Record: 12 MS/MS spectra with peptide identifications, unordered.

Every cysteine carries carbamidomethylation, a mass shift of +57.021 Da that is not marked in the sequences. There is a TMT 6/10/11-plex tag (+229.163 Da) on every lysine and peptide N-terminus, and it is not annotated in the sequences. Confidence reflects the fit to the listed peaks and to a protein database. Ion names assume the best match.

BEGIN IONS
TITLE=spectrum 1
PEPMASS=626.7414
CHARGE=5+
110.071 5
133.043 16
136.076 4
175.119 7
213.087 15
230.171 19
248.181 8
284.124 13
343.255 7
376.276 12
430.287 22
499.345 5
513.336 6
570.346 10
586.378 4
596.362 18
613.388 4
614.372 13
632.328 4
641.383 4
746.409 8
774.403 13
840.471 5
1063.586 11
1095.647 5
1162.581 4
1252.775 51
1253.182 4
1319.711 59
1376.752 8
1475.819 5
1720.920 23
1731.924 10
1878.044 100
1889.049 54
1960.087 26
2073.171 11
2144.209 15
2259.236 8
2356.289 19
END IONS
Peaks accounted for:
376.276: y_1
1319.711: y_9
1889.049: y_12
1960.087: y_13
2073.171: y_14
2144.209: y_15
2259.236: y_16
2356.289: y_17
343.255: b_1
430.287: b_2
614.372: b_4
774.403: b_5
596.362: b_4-H2O
499.345: a_3
586.378: a_4
746.409: a_5
213.087: int PD
284.124: int PDA
570.346: int PKD
641.383: int APKD
133.043: immonium C(cam)
230.171: intact tag
Candidate sequences:
1) LSPSCPDALAPKDPCTANPFRK: 0.99
Theoretical neutral mass: 3128.6719 Da; Error: -0.4 ppm; Explained intensity: 58%; Cleavages seen: 11 of 21

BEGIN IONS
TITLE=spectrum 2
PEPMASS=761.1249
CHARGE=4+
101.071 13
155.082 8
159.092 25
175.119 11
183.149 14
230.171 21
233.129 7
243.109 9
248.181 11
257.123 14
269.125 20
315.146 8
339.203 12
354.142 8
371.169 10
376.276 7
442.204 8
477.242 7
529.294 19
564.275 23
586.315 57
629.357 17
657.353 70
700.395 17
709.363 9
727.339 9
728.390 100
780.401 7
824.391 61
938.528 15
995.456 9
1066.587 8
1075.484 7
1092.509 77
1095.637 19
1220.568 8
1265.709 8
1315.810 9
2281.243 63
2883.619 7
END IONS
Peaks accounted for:
175.119: y_1
477.242: y_4
564.275: y_5
727.339: y_6
824.391: y_7
995.456: y_9
1092.509: y_10
1220.568: y_11
529.294: b_3
586.315: b_4
657.353: b_5
728.390: b_6
938.528: b_8
1066.587: b_9
1075.484: y_10-NH3
629.357: a_5
700.395: a_6
155.082: int PG
243.109: int NQ
257.123: int QQ
269.125: int PGN
315.146: int WQ
339.203: int PIQ
371.169: int QNQ
442.204: int NQQA
709.363: int PIQNQQ
101.071: immonium Q
159.092: immonium W
230.171: intact tag
Candidate sequences:
1) GNQGAAPIQNQQAWQQPGNPYSSSQR: 0.99
Theoretical neutral mass: 3040.4702 Da; Error: +0.1 ppm; Explained intensity: 81%; Cleavages seen: 14 of 25

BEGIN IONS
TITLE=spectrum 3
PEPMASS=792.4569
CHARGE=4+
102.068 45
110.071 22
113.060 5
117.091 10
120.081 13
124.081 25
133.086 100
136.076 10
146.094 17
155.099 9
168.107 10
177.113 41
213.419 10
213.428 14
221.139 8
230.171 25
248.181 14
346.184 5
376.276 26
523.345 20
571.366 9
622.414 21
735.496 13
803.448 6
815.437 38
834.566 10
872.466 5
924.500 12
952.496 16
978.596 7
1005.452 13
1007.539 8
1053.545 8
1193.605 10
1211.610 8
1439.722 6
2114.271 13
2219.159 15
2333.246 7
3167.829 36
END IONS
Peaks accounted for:
376.276: y_1
523.345: y_2
622.414: y_3
735.496: y_4
834.566: y_5
978.596: y_12(2+)
2114.271: y_14
571.366: b_3
815.437: b_5
952.496: b_6
1053.545: b_7
1211.610: b_9
1439.722: b_11
2333.246: b_16
1193.605: b_9-H2O
924.500: a_6
110.071: immonium H
120.081: immonium F
230.171: intact tag
Candidate sequences:
1) LLDEDHTGTVEFKEFLVLVFK: 0.99
Theoretical neutral mass: 3165.7934 Da; Error: +1.6 ppm; Explained intensity: 41%; Cleavages seen: 11 of 20

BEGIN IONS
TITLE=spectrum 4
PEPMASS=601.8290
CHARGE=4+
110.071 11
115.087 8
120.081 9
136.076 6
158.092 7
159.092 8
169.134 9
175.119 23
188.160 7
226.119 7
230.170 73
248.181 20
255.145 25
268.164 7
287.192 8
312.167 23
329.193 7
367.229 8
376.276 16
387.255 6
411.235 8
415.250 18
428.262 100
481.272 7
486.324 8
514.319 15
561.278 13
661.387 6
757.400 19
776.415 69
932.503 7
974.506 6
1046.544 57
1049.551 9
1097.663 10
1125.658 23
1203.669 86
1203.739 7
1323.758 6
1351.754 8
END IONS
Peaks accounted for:
175.119: y_1
561.278: y_4
757.400: y_6
367.229: b_1
481.272: b_2
1125.658: b_5
1351.754: b_7
158.092: y_1-NH3
1097.663: a_5
1323.758: a_7
110.071: immonium H
159.092: immonium W
230.170: intact tag
Candidate sequences:
1) HNWTKPEPQAPVAWER: 0.90
Theoretical neutral mass: 2403.2853 Da; Error: +0.6 ppm; Explained intensity: 28%; Cleavages seen: 7 of 15

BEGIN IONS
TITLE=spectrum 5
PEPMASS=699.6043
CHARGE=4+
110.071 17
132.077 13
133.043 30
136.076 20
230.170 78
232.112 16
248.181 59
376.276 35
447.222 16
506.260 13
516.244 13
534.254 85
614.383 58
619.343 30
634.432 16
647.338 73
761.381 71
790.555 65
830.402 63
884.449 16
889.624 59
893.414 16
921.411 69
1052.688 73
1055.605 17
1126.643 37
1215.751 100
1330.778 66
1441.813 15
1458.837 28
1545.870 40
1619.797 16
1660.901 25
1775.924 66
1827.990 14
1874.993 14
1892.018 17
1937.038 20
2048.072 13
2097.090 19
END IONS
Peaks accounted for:
376.276: y_1
790.555: y_3
889.624: y_4
1052.688: y_5
1215.751: y_6
1330.778: y_7
1458.837: y_8
1545.870: y_9
1660.901: y_10
1775.924: y_11
1874.993: y_12
447.222: b_2
534.254: b_3
647.338: b_4
761.381: b_5
921.411: b_6
1441.813: y_8-NH3
516.244: b_3-H2O
506.260: a_3
619.343: a_4
893.414: a_6
133.043: immonium C(cam)
136.076: immonium Y
230.170: intact tag
Candidate sequences:
1) GCSLNCVDDSQDYYVGKK: 0.99
Theoretical neutral mass: 2794.3875 Da; Error: +0.2 ppm; Explained intensity: 73%; Cleavages seen: 15 of 17

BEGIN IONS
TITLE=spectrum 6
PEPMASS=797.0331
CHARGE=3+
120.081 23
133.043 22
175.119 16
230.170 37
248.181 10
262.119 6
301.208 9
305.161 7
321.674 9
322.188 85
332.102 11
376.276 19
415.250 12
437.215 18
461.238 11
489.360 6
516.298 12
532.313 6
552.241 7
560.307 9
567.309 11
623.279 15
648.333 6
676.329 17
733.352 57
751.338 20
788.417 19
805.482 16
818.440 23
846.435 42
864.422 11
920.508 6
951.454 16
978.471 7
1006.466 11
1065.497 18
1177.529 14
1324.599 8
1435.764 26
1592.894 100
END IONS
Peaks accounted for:
175.119: y_1
322.188: y_2
437.215: y_3
552.241: y_4
623.279: y_5
751.338: y_6
864.422: y_7
951.454: y_8
1065.497: y_9
415.250: b_2
516.298: b_3
676.329: b_4
733.352: b_5
846.435: b_6
1006.466: b_7
1177.529: b_9
1324.599: b_10
305.161: y_2-NH3
648.333: a_4
818.440: a_6
978.471: a_7
262.119: int NF
332.102: int CGN
120.081: immonium F
133.043: immonium C(cam)
230.170: intact tag
Candidate sequences:
1) GQTCGLCGNFNSIQADDFR: 0.99
Theoretical neutral mass: 2388.0790 Da; Error: -0.6 ppm; Explained intensity: 67%; Cleavages seen: 16 of 18

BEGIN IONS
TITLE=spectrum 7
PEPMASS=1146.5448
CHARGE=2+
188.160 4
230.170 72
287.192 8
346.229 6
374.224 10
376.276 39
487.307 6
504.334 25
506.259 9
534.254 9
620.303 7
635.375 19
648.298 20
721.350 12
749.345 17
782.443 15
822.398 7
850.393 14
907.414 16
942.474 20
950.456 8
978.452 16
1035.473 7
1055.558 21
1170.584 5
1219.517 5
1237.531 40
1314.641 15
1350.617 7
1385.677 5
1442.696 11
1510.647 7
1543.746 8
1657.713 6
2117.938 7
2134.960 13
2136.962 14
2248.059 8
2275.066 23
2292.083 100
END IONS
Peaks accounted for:
376.276: y_1
504.334: y_2
635.375: y_3
782.443: y_4
942.474: y_5
1055.558: y_6
1170.584: y_7
1314.641: y_9
1385.677: y_10
1442.696: y_11
1543.746: y_12
287.192: b_1
374.224: b_2
534.254: b_3
648.298: b_4
749.345: b_5
850.393: b_6
907.414: b_7
978.452: b_8
1035.473: b_9
1237.531: b_11
1350.617: b_12
1510.647: b_13
1657.713: b_14
487.307: y_2-NH3
620.303: y_8-H2O(2+)
1219.517: b_11-H2O
346.229: a_2
506.259: a_3
721.350: a_5
822.398: a_6
950.456: a_8
2292.083: parent
230.170: intact tag
Candidate sequences:
1) GSCNTTGAGSDICFMQK: 0.99
Theoretical neutral mass: 2291.0750 Da; Error: +0.0 ppm; Explained intensity: 89%; Cleavages seen: 16 of 16

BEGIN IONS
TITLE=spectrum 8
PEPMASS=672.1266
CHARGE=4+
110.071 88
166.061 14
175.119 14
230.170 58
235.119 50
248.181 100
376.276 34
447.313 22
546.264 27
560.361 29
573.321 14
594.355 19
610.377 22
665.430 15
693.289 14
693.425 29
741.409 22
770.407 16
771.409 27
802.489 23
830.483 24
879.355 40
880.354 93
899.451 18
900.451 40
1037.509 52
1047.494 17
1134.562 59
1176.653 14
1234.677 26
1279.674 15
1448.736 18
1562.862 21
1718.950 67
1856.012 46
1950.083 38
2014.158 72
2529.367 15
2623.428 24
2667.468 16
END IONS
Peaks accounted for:
376.276: y_1
1562.862: y_9
1718.950: y_11
1856.012: y_12
594.355: b_4
693.425: b_5
830.483: b_6
665.430: a_5
802.489: a_6
110.071: immonium H
230.170: intact tag
Candidate sequences:
1) LGHGVHHGVNEAWKEAEK: 0.90
Theoretical neutral mass: 2684.4756 Da; Error: +0.6 ppm; Explained intensity: 31%; Cleavages seen: 6 of 17

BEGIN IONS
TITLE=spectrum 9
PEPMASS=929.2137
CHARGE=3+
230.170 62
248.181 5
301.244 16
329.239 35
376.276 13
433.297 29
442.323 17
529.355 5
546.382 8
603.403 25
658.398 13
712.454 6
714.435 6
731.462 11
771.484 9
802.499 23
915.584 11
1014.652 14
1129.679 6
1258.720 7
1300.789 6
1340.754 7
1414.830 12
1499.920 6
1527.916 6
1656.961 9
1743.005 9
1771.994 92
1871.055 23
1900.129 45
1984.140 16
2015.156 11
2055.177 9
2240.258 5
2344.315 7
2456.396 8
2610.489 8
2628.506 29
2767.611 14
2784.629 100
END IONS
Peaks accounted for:
376.276: y_1
433.297: y_2
546.382: y_3
2344.315: y_18
329.239: b_1
442.323: b_2
2240.258: b_17
529.355: y_3-NH3
301.244: a_1
230.170: intact tag
Candidate sequences:
1) VLVQSPSTQPAEKDTVTIGK: 0.90
Theoretical neutral mass: 2784.6205 Da; Error: -0.5 ppm; Explained intensity: 27%; Cleavages seen: 5 of 19
Another precursor seems to contribute: VISELNGKNIEDVIAQGIGK [z=3] - y_4 603.403, b_4 658.398, y_5 731.462, b_5 771.484, y_6 802.499, y_7 915.584, y_8 1014.652, y_9 1129.679, y_10 1258.720, y_14 1900.129

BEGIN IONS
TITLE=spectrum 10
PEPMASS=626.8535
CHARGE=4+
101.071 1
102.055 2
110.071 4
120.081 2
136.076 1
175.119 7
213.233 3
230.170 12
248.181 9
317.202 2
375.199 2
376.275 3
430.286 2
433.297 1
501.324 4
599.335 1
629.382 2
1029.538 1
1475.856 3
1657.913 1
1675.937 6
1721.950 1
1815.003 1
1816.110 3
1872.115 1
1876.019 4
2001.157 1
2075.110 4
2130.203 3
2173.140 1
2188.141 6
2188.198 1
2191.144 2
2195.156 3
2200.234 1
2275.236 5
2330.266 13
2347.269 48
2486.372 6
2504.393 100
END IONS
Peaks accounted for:
175.119: y_1
375.199: y_3
1475.856: y_8
1675.937: y_10
1876.019: y_12
2075.110: y_14
2188.198: y_15
317.202: b_1
430.286: b_2
501.324: b_3
629.382: b_4
1029.538: b_8
1872.115: b_11
2001.157: b_12
2130.203: b_13
2330.266: b_15
1657.913: y_10-H2O
2504.393: parent
101.071: immonium Q
102.055: immonium E
230.170: intact tag
Candidate sequences:
1) SLAQAEAEKQKEEAER: 0.99
Theoretical neutral mass: 2503.3851 Da; Error: -0.1 ppm; Explained intensity: 63%; Cleavages seen: 10 of 15

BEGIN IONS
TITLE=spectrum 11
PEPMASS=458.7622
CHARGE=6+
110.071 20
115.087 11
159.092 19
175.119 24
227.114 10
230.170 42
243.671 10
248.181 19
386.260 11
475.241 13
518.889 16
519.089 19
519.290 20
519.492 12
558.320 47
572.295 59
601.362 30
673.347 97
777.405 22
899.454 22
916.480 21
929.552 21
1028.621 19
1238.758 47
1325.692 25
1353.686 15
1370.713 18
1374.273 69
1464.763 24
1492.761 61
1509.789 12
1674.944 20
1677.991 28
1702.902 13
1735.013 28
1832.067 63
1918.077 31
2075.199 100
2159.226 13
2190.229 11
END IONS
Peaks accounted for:
175.119: y_1
475.241: y_4
572.295: y_5
929.552: y_6
1028.621: y_7
1238.758: y_9
1677.991: y_12
1735.013: y_13
1832.067: y_14
2075.199: y_16
2190.229: y_17
558.320: b_3
673.347: b_4
916.480: b_6
1353.686: b_10
1509.789: b_11
899.454: b_6-NH3
1492.761: b_11-NH3
1702.902: b_13-NH3
2159.226: b_15-NH3
1325.692: a_10
1374.273: parent(2+)
159.092: immonium W
230.170: intact tag
Candidate sequences:
1) RGDDSRPGPWRPLVKPGGWR: 0.99
Theoretical neutral mass: 2746.5298 Da; Error: -0.1 ppm; Explained intensity: 75%; Cleavages seen: 12 of 19

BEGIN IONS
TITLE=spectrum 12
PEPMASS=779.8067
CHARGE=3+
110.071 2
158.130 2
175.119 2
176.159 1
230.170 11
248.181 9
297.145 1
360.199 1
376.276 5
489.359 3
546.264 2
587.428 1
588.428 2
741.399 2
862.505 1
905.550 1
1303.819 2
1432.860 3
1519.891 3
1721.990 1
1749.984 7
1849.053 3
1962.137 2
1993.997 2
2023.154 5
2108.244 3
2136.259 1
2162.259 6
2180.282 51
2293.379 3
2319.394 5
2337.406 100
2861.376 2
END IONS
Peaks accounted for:
376.276: y_1
489.359: y_2
588.428: y_3
905.550: y_6
587.428: b_1
1303.819: b_5
1432.860: b_6
1519.891: b_7
1749.984: b_9
1849.053: b_10
1962.137: b_11
1721.990: a_9
2337.406: parent
230.170: intact tag
Candidate sequences:
1) KTEKEESTEVLK: 0.90
Theoretical neutral mass: 2336.3974 Da; Error: +0.4 ppm; Explained intensity: 59%; Cleavages seen: 7 of 11

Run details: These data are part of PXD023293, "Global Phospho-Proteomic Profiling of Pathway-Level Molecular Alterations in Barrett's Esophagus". This sample is of Homo sapiens origin. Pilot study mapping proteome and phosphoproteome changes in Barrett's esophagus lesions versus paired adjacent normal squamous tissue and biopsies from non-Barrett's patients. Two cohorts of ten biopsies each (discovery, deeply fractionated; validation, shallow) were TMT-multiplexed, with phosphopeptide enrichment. The digesting enzyme was trypsin. These spectra were measured on Q Exactive HF-X. Fragment m/z values are singly charged equivalents where a charge could be assigned, and as recorded otherwise.